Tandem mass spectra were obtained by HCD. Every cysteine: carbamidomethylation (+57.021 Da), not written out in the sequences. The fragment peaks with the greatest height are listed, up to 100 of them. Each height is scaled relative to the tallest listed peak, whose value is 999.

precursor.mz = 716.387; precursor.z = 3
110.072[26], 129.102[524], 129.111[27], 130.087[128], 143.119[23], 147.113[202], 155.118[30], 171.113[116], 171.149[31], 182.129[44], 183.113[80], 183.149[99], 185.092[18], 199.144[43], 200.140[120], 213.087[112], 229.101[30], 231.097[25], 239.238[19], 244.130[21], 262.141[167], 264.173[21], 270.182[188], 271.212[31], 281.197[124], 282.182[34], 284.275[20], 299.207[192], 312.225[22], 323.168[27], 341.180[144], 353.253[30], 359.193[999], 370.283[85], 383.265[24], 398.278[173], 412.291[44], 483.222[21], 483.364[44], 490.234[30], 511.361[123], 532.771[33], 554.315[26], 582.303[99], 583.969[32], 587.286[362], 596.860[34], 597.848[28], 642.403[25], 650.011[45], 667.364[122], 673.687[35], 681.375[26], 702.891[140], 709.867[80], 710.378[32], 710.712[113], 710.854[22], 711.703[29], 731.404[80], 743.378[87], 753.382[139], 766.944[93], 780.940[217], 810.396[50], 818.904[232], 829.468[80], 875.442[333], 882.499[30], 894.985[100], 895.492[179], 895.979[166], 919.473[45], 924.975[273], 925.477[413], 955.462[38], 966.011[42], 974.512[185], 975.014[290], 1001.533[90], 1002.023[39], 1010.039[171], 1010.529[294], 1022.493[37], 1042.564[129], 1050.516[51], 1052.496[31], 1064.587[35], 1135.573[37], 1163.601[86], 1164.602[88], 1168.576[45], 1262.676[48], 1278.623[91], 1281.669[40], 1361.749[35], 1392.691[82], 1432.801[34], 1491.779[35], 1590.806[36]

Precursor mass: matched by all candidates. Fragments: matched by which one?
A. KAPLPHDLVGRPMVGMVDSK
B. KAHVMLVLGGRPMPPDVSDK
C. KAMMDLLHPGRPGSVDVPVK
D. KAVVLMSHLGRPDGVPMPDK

Best fit: D
Matches among the b and y ions: 4 for A, 5 for B, 6 for C and 27 for D.

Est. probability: 99%
Annotation: y1 at 147.113; y2 at 262.141; y3 at 359.193; y4 at 490.234; y5 at 587.286; y7 at 743.378; y9 at 955.462; y11 at 1168.576; y12 at 1281.669; y13 2+ at 709.867; y14 2+ at 753.382; y15 2+ at 818.904; y16 2+ at 875.442; y17 2+ at 924.975; y18 2+ at 974.512; y18 3+ at 650.011; y19 2+ at 1010.039; y19 3+ at 673.687; b2 at 200.140; b3 at 299.207; b4 at 398.278; b5 at 511.361; b6 at 642.403; b11 2+ at 596.860; b13 2+ at 702.891; b14 2+ at 731.404; b15 2+ at 780.940; b16 2+ at 829.468; b17 2+ at 894.985; y1-H2O at 129.102; y1-NH3 at 130.087; y2-H2O at 244.130; y3-H2O at 341.180; y15-NH3 2+ at 810.396; y18-NH3 2+ at 966.011; b2-H2O at 182.129; b2-NH3 at 183.113; b3-H2O at 281.197; b3-NH3 at 282.182; a3 at 271.212; a4 at 370.283; a5 at 483.364; p-H2O 3+ at 710.378; p-NH3 3+ at 710.712; int(AV-CO) at 143.119; int(AV) at 171.113; int(VV-CO) at 171.149; int(PD-CO) at 185.092; int(VV) at 199.144; int(PD) at 213.087; int(PM) at 229.101; int(AVV) at 270.182; int(AVVL) at 383.265; immonium H at 110.072; b17 2+ 13C at 895.492; y17 2+ 13C at 925.477; y18 2+ 13C at 975.014